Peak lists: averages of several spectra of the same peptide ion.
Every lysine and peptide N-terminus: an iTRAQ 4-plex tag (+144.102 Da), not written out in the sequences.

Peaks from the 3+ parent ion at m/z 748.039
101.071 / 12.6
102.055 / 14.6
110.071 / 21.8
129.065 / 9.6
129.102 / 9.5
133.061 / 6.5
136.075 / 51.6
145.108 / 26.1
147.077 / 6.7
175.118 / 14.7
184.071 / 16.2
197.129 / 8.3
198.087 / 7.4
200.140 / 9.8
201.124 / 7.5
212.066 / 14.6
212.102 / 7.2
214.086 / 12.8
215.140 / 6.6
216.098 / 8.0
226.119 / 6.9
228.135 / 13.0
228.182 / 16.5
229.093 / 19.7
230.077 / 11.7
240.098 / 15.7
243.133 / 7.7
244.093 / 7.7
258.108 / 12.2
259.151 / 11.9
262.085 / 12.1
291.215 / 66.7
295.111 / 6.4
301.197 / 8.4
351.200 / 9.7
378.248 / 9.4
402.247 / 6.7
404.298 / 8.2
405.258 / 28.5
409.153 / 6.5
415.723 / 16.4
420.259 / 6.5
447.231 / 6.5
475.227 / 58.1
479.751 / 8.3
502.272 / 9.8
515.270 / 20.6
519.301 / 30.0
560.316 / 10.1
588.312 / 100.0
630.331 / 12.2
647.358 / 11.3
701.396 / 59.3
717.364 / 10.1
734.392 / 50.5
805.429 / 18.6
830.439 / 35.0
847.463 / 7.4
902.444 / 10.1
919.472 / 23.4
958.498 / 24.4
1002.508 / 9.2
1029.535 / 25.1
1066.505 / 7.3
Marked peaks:
291.215 y1
405.258 y2
519.301 y3
647.358 y4
734.392 y5
805.429 y6
919.472 y7
1066.505 y8
259.151 b1
475.227 b3
588.312 b4
701.396 b5
830.439 b6
958.498 b7
1029.535 b8
502.272 y3-NH3
630.331 y4-NH3
717.364 y5-NH3
902.444 y7-NH3
1002.508 y8-CH4SO
447.231 a3
560.316 a4
198.087 SQ-H2O internal
215.140 EI-CO internal
216.098 SQ internal
229.093 NN internal
240.098 EQ-H2O internal
243.133 EI internal
258.108 EQ internal
262.085 M(ox)N internal
295.111 FM(ox) internal
409.153 FM(ox)N internal
101.071 imm(Q)
102.055 imm(E)
145.108 cleaved tag
Suggested sequence: NSEIIEQAFM(ox)NASQNNK
Assignment confidence: confident
Modified residues: oxidation on M10
Monoisotopic mass: 2241.0939 Da
Backbone bonds with an ion: 15 of 16
Residues whose order the peaks leave open: S2-E3

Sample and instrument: Derived from Plasmodium falciparum. Ions fragmented via HCD.